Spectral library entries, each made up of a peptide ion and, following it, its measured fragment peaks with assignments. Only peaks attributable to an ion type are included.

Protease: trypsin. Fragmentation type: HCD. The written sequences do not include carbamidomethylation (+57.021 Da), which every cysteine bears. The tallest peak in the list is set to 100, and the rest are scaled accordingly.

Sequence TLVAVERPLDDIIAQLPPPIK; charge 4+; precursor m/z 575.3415
101.071	8	Q immonium
102.056	7	E immonium
129.103	29	y1-H2O
147.113	13	y1
187.144	90	a2
215.139	61	b2
314.208	14	b3
357.250	12	y3
454.302	57	y4
551.356	100	y5
664.440	12	y6
863.527	9	y8
1209.641	40	b11
1322.727	9	b12
Match probability: 0.99

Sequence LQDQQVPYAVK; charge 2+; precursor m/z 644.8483
101.071	5	Q immonium
129.103	16	y1-H2O
130.087	9	y1-NH3
136.076	6	Y immonium
147.113	16	y1
225.124	19	b2-NH3
242.150	33	b2
246.182	11	y2
317.218	12	y3
332.161	30	PYA internal
357.178	12	b3
372.152	25	QDQ internal
431.230	21	VPYA internal
471.220	11	DQQV internal
480.282	6	y4
577.335	100	y5
676.404	18	y6
787.438	7	y7-NH3
804.464	6	y7
915.497	8	y8-NH3
932.520	5	y8
1047.549	34	y9
1158.579	5	y10-NH3
Match probability: 0.99

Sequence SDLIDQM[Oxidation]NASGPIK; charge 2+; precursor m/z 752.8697
129.103	11	y1-H2O
130.086	9	y1-NH3
147.113	17	y1
155.082	5	GP internal
175.071	5	a2
199.181	18	LI-CO internal
201.123	7	DL-CO internal
203.066	29	b2
227.175	8	LI internal
229.118	7	DL internal
244.093	7	DQ internal
288.155	10	a3
298.140	7	b3-H2O
316.151	100	b3
357.250	14	y3
401.240	5	a4
414.271	34	y4
429.235	8	b4
501.304	32	y5
572.342	15	y6
686.385	25	y7
769.422	13	y8-CH4SO
833.420	18	y8
897.481	14	y9-CH4SO
944.452	10	y9-NH3
961.478	14	y9
1012.506	60	y10-CH4SO
1059.485	6	y10-NH3
1076.504	64	y10
1125.593	10	y11-CH4SO
1189.590	9	y11
Match probability: 0.99

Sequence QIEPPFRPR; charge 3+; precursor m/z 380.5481
101.071	8	a1
102.055	20	E immonium
120.081	49	F immonium
157.109	5	y1-H2O
158.092	16	y1-NH3
175.119	60	y1
214.155	11	a2
224.139	17	b2-H2O
225.123	8	b2-NH3
242.150	14	b2
272.171	22	y2
336.701	46	y5(2+)
353.181	13	b3-H2O
374.545	12	precursor-H2O(3+)
385.227	100	y6(2+)
411.245	6	y3-NH3
440.743	40	y7-H2O(2+)
450.234	14	b4-H2O
558.315	7	y4-NH3
655.366	28	y5-NH3
672.396	23	y5
Match probability: 0.99